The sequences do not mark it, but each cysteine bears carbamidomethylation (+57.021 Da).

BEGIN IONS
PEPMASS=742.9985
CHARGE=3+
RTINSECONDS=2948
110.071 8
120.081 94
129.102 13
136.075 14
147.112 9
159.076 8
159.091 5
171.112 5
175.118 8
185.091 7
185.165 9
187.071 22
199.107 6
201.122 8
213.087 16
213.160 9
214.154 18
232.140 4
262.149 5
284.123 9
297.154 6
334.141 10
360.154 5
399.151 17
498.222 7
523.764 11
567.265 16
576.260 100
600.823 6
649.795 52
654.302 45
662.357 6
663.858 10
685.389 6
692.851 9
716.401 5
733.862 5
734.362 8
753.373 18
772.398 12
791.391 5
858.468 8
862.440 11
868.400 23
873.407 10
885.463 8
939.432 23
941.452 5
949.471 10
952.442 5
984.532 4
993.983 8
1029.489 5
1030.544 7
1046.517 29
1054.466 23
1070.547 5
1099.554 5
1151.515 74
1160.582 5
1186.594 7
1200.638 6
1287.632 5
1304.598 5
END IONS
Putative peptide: ETFQCMAQANPSAELTWSR
ID confidence: 0.90
PTMs: only the fixed ones
Molecular formula: C94H143N27O32S2
Cleavages seen: 8 of 18
Measured neutral mass: 2225.974 Da
Stretches of unproven order: E1-A9, L15-W17
Fragment ions:
- 120.08: imm F
- 1046.52: y9
- 213.09: b2-H2O
- 523.76: y9(2+)
- 862.44: y7
- 949.47: y8
- 175.12: y1
- 662.36: y5
- 791.39: y6
- 1160.58: y10
- 159.09: imm W
- 1029.49: y9-NH3
- 262.15: y2
- 360.15: b3-H2O
Probably co-isolated: GEFPDADVSGFMGR, 2+, precursor 742.83. Ions: b2 187.07, y2 232.14, y5 567.27, y6 654.30, y9 939.43, y11 1151.52

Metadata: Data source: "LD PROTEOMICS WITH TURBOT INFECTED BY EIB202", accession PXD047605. Sampled organism(s): Scophthalmus maximus. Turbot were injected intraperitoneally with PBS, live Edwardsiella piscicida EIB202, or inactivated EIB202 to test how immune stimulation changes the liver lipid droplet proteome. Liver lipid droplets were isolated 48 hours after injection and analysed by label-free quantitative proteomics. Recorded for this sample: material: liver lipid droplets; time: 48 hours post-injection; treatment: PBS injection (control). The proteins had been digested by trypsin. Fragmentation by HCD; spectra measured on Q Exactive HF.